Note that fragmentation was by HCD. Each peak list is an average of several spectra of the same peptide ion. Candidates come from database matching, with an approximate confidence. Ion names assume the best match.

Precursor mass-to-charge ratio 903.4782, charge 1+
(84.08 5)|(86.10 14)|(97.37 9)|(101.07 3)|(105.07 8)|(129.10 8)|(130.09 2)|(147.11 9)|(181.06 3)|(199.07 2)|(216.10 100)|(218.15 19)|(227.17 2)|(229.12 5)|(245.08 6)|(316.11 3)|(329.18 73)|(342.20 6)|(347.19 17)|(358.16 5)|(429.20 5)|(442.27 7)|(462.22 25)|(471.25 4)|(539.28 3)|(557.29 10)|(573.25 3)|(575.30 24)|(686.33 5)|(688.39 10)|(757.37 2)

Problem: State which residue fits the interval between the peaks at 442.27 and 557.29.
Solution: The interval measures 115.02 and matches aspartate (D), residue mass 115.03.

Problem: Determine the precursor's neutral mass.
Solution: Neutral mass: 902.471 Da; formula: (m/z − 1.00728) × 1.

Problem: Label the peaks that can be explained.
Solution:
imm. K-NH3 84.08
imm. L/I 86.10
imm. Q 101.07
y1-H2O 129.10
y1 147.11
b2 216.10
y2 218.15
int. IL 227.17
int. LD 229.12
int. DE 245.08
int. DEA 316.11
b3 329.18
int. ILD 342.20
y3 347.19
int. LDE 358.16
int. LDEA 429.20
b4 442.27
y4 462.22
int. ILDE 471.25
b5-H2O 539.28
b5 557.29
y5 575.30
b6 686.33
y6 688.39
b7 757.37

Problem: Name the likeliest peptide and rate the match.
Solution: SQILDEAK (confidence 0.99)